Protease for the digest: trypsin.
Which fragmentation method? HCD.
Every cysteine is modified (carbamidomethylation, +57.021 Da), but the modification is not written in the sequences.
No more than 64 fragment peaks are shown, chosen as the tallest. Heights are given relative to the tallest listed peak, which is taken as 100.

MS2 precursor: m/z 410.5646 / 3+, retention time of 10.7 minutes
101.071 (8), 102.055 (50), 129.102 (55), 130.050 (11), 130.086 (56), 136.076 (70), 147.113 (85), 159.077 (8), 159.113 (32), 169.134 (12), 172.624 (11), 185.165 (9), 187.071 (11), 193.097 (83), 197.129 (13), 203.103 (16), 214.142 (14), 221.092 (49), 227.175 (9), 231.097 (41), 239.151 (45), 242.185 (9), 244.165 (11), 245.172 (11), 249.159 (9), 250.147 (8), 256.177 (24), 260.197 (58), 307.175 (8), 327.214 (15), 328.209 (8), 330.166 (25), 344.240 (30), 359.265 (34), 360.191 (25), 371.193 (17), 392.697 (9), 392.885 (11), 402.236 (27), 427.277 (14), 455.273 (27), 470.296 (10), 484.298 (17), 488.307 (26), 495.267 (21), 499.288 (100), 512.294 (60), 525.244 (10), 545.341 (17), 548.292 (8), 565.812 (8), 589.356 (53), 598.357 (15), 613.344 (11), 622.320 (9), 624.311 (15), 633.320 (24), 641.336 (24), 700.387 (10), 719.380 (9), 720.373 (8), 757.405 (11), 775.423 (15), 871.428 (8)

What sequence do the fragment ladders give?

Taking the precursor at m/z 410.5646 with its charge of 3+, we get a neutral mass of 1228.672 Da.

y ions read from the C-terminal end; the starting point is water plus a proton (19.018):
y1 147.113: +128.095 = K
y2 260.197: +113.084 = L/I
y3 359.265: +99.068 = V
y4 488.307: +129.042 = E
y5 589.356: +101.049 = T
y 775.423: +186.067 = a gap (could be W, or A + D, or E + G, in either order)
From the final y ion to the full peptide (MH+): 454.26 = a gap (residues unknown)

b series from the N-terminal end, starting value H+ (1.007):
b2 256.177: +255.170 = a gap (could be R + V, in either order)
b3 327.214: +71.037 = A
b4 455.273: +128.059 = Q
b5 512.294: +57.021 = G
b6 641.336: +129.042 = E
b8 871.428: +230.092 = a gap (could be E + T, or M + V, in either order)
Delta mass, final b ion to full peptide (MH+ minus water): 340.24 = a gap (residues unknown)

The steps fix <gap 255.170>AQGETEVLK, where a mass stands for residues that they leave open. I and L are not distinguished.

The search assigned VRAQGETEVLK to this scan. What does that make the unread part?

The gap of 255.170 is VR, calculated 255.170.
Peptide mass: 1228.678 Da (calculated).

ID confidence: firm
Marked peaks: 147.11 = y1; 260.20 = y2; 359.27 = y3; 488.31 = y4; 589.36 = y5; 775.42 = y7; 565.81 = y10^2; 256.18 = b2; 327.21 = b3; 455.27 = b4; 512.29 = b5; 641.34 = b6; 871.43 = b8; 129.10 = y1-H2O; 130.09 = y1-NH3; 242.19 = y2-H2O; 470.30 = y4-H2O; 700.39 = y6-H2O; 757.41 = y7-H2O; 239.15 = b2-NH3; 495.27 = b5-NH3; 624.31 = b6-NH3; 427.28 = a4; 484.30 = a5; 613.34 = a6; 330.17 = TEV internal; 101.07 = immonium Q; 102.06 = immonium E